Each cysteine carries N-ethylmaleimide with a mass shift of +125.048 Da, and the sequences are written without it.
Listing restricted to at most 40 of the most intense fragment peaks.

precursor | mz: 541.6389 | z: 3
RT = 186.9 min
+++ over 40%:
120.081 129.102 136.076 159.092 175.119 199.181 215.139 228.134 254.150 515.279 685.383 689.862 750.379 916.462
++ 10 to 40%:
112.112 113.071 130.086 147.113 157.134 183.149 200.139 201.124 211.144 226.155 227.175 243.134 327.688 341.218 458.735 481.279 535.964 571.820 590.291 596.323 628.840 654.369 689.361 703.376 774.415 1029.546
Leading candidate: (+26)-INLNIIFDHDVKR
ID confidence: 85%
Calculated mass: 1621.8940 Da; Precursor mass error: +0.5 ppm; Cleavages seen: 7 of 12; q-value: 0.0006; Order not fixed by the main ion series: I1-N2, F7-D8, H9-K12
Marked peaks:
* 254.150 = b2+
* 175.119 = y1+
* 120.081 = Imm-F
* 685.383 = y11++
* 916.462 = y7+
* 228.134 = internal NL
* 515.279 = y8++
* 199.181 = internal II-CO
* 458.735 = y7++
* 1029.546 = y8+
* 112.112 = a1+
* 481.279 = b4+
* 226.155 = a2+
* 327.688 = y5++
* 341.218 = internal LNI
* 200.139 = internal NL-CO
* 628.840 = y10++
* 571.820 = y9++
* 654.369 = y5+
* 535.964 = precursor-NH3+++
* 227.175 = internal II

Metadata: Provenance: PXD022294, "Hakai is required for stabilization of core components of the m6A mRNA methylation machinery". Derived from Drosophila melanogaster. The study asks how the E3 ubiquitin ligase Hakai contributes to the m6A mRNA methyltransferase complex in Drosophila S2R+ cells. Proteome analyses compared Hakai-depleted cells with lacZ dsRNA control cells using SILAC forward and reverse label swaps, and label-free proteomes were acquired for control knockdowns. Conditions of this sample: strain: S2R+; material: cells; genotype: control knockdown (lacZ dsRNA). The peptides result from digestion with trypsin. Note that the data were acquired on Q Exactive Plus with HCD fragmentation.